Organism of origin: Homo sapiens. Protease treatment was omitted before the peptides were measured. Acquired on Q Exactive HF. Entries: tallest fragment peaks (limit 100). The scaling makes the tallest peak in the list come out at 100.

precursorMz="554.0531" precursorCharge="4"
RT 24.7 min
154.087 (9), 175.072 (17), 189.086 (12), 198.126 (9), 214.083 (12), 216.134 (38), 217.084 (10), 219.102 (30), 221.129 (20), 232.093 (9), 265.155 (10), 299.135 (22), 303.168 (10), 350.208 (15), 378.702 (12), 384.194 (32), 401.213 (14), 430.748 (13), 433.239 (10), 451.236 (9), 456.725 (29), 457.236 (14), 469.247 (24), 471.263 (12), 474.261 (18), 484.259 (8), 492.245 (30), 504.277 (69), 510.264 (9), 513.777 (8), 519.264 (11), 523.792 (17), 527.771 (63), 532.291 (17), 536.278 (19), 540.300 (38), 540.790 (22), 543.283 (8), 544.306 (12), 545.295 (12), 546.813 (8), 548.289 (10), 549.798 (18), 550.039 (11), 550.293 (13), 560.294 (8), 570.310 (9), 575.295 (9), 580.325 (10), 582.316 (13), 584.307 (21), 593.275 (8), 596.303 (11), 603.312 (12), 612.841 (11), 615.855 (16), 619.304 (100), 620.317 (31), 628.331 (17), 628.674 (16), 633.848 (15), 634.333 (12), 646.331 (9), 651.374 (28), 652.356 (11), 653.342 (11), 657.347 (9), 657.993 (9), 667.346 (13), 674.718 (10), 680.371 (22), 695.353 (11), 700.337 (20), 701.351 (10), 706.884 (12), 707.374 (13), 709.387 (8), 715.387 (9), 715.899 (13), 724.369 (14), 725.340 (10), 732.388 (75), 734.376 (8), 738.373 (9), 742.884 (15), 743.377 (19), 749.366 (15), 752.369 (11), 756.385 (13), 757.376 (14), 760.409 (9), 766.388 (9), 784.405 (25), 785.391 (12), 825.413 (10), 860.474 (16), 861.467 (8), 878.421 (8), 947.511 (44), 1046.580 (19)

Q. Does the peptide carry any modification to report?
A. The answer is no.

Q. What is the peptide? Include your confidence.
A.
- SSGVKSTHQAAIVSKIDSRLE [99%]

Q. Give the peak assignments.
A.
- y5+, 619.304
- y6+, 732.388
- y4+, 504.277
- b11++, 527.771
- y8+, 947.511
- KS internal, 216.134
- b8-NH3++, 384.194
- b10++, 492.245
- b9++, 456.725
- y12++, 651.374
- b8+, 784.405
- y19+++, 680.371
- b12++, 584.307
- b5-H2O++, 221.129
- y9+, 1046.580
- p-NH3++++, 549.798
- y8++, 474.261
- y20++++, 532.291
- y9++, 523.792
- b2+, 175.072
- y11++, 615.855
- y7+, 860.474
- b13++, 633.848
- y7++, 430.748
- ST internal, 189.086
- b3-H2O+, 214.083
- y13-NH3++, 706.884
- b11-NH3++, 519.264
- b8-H2O+, 766.388
- KS-H2O internal, 198.126
- b12-H2O++, 575.295
- b3+, 232.093
- y20+++, 709.387